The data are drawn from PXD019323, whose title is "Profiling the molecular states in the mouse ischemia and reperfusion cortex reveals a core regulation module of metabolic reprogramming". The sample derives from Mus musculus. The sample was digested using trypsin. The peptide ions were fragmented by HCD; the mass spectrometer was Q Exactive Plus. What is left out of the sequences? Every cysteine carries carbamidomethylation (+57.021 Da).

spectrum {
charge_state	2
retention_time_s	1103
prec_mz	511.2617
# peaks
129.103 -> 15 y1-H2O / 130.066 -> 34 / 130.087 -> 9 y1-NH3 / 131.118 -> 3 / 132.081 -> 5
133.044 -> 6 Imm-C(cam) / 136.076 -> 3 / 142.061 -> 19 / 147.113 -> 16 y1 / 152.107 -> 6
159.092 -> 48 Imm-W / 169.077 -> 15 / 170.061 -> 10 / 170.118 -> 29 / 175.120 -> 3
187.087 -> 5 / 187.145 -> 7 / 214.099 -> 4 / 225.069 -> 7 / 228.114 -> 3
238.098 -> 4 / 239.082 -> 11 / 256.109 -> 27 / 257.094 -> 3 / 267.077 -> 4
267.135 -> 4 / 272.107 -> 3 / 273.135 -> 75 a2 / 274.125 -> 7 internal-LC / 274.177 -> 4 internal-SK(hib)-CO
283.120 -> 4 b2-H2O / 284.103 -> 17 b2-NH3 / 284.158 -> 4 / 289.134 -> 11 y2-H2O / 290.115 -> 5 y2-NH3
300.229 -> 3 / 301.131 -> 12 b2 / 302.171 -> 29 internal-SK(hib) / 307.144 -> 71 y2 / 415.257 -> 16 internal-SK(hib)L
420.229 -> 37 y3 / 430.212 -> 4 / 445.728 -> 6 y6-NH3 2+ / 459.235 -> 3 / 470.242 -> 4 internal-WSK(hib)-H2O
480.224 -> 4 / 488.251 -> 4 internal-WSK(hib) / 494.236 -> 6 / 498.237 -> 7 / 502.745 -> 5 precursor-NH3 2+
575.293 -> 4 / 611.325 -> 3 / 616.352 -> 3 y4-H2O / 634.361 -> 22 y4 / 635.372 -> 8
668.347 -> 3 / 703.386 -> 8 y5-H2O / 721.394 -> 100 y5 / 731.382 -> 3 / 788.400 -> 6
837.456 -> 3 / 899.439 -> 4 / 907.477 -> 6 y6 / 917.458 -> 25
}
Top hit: NWSK(hib)LCK
ID confidence: 90%
Modified residues: hydroxyisobutyrylation on K4
Elemental formula: C45H72N12O13S
Mass error: +2.5 ppm
Explained intensity: 64%
Cleavages seen: 6 of 6
From protein: Tubulin polymerization-promoting protein (Tppp, Q7TQD2)
Location: 74-80
Protein's organism: Mus musculus